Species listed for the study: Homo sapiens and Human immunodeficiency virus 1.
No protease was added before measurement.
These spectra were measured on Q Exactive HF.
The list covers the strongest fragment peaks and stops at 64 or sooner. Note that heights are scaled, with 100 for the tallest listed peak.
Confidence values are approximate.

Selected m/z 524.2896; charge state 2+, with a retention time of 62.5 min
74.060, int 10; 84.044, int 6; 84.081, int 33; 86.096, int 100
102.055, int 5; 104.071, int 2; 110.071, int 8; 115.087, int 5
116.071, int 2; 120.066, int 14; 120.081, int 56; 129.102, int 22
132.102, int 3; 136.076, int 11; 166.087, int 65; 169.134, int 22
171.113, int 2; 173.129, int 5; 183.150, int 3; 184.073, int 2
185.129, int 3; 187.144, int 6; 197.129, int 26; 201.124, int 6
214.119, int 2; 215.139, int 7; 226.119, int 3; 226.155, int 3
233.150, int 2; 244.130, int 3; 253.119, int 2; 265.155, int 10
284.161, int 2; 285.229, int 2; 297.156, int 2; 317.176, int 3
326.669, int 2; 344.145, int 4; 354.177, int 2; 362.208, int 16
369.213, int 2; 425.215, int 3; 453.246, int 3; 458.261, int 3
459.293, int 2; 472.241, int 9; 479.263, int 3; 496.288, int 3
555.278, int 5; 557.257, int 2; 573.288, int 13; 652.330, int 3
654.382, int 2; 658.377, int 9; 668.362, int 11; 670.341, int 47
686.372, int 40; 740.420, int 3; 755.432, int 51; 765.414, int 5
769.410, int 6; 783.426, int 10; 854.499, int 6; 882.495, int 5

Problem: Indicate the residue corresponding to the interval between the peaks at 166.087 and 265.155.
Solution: Between the peaks lies a gap of 99.068, matching valine (V), for which the residue mass is 99.068.

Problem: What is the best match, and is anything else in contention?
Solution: LTKDDIPVF
Estimated confidence: 99%
Alternatives: none found

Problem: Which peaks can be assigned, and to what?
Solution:
74.060  imm(T)
84.081  imm(K-NH3)
86.096  imm(L/I)
120.081  imm(F)
166.087  y1
187.144  a2
197.129  b2-H2O
215.139  b2
244.130  int. KD
265.155  y2
344.145  int. DDI
362.208  y3
458.261  b4
472.241  int. KDDI
555.278  b5-H2O
573.288  b5
658.377  a6
668.362  b6-H2O
686.372  b6
755.432  a7
765.414  b7-H2O
783.426  b7
854.499  a8
882.495  b8

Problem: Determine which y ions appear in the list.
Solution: y1, y2 and y3.

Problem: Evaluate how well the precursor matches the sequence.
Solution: The error is -0.2 ppm, given a calculated m/z of 524.2897.

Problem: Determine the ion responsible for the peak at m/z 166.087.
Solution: Identity of m/z 166.087: y1 - the last residue (F), charge 1+.

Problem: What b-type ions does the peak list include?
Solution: b2, b4, b5, b6, b7 and b8.